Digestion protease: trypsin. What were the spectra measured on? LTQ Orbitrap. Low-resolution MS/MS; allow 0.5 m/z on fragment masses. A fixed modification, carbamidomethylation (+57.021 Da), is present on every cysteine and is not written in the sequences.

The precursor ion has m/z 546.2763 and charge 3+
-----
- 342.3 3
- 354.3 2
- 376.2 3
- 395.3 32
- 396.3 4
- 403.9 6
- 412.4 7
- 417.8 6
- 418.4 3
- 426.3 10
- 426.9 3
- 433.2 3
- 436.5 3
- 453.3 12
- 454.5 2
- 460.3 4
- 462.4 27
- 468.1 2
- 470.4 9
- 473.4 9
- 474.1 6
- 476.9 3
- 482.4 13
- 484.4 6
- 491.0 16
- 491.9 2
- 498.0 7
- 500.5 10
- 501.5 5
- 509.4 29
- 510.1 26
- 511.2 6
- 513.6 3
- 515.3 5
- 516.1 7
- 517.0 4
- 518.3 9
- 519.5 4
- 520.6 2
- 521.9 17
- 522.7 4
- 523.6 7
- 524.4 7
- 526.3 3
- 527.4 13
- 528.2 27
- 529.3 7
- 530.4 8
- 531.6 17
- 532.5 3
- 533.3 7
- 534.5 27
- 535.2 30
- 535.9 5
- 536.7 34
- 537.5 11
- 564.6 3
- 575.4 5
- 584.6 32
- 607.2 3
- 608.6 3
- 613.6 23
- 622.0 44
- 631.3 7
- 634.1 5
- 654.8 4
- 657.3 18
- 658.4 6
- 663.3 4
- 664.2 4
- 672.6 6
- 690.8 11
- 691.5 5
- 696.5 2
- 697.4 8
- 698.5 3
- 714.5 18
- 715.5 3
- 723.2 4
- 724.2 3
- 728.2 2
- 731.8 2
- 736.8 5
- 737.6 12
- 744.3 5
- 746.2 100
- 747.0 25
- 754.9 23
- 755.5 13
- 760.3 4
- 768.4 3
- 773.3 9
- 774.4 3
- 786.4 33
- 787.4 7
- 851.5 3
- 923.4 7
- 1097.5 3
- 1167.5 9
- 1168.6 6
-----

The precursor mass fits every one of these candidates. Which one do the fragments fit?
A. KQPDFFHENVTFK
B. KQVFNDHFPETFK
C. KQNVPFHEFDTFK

C fits best.

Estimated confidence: 99%
Explained peaks: 395.3 = y3; 396.3 = y3 isotope; 426.3 = b7 2+; 453.3 = b4-NH3 or y7-H2O 2+; 462.4 = y7 2+; 470.4 = b4; 491.0 = b8 2+; 510.1 = y4; 511.2 = y4 isotope; 584.6 = y9 2+; 622.0 = b10 2+; 657.3 = y5; 658.4 = y5 isotope; 690.8 = y11 2+; 714.5 = b6; 715.5 = b6 isotope; 746.2 = b12 2+; 754.9 = y12 2+; 786.4 = y6; 787.4 = y6 isotope; 851.5 = b7; 923.4 = y7; 1167.5 = y9; 1168.6 = y9 isotope